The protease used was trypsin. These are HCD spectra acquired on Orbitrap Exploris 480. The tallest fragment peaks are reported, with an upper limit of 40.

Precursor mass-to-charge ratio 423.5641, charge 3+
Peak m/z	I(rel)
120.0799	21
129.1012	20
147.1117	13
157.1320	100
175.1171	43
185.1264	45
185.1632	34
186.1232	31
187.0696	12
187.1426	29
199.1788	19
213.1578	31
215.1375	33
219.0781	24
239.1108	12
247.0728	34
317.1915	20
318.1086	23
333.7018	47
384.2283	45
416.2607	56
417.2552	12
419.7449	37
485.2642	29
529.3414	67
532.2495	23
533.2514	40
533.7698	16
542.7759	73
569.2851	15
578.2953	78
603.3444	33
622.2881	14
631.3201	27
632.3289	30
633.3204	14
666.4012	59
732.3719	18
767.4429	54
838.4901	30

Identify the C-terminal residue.
Arginine, symbol R.

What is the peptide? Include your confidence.
#1 LADMATHLVAAR (high, 99%)

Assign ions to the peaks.
157.1320 [a2], 175.1171 [y1], 185.1264 [b2], 185.1632 [internal-LV-CO], 187.0696 [internal-AD], 213.1578 [internal-LV], 219.0781 [internal-DM-CO], 239.1108 [internal-TH], 247.0728 [internal-DM], 317.1915 [y3], 318.1086 [internal-ADM], 333.7018 [y6++], 384.2283 [y7++], 416.2607 [y4], 419.7449 [y8++], 485.2642 [y9++], 529.3414 [y5], 533.7698 [y10-H2O++], 542.7759 [y10++], 569.2851 [y11-H2O++], 578.2953 [y11++], 666.4012 [y6], 767.4429 [y7], 838.4901 [y8]

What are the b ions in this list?
b2.